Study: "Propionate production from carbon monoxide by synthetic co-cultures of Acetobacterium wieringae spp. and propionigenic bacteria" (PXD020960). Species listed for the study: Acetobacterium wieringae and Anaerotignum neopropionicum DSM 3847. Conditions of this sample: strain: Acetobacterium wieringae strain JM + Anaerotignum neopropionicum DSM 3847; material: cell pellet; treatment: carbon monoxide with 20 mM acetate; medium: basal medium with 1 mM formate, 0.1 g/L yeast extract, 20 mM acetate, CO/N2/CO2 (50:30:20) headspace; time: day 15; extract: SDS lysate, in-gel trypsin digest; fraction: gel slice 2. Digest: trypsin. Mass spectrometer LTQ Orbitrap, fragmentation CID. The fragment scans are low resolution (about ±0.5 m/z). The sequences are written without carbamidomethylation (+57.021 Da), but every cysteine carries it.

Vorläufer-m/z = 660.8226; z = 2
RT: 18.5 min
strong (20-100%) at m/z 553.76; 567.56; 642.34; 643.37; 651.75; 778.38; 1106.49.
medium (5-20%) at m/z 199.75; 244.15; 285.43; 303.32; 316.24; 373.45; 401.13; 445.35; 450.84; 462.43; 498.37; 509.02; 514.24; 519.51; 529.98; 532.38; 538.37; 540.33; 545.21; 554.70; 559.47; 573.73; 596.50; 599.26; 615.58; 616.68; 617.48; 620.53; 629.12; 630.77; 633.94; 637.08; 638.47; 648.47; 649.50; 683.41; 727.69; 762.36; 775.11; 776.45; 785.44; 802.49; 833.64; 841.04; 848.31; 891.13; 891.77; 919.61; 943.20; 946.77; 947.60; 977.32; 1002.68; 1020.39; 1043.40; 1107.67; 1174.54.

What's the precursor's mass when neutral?
Using (m/z − 1.00728) × 2, the mass is 1319.631 Da.

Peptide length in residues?
The peptide is 13 residues long.

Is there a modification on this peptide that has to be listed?
Nope.

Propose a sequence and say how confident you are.
NGEELGTTGSSLR
Confidence: near certain, 99%

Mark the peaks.
445.35 (y_4-NH3), 462.43 (y_4), 519.51 (y_5), 620.53 (y_6), 651.75 (parent-H2O^2+), 683.41 (b_7-H2O), 778.38 (y_8), 785.44 (b_8-NH3), 802.49 (b_8), 891.77 (y_9), 1002.68 (y_10-H2O)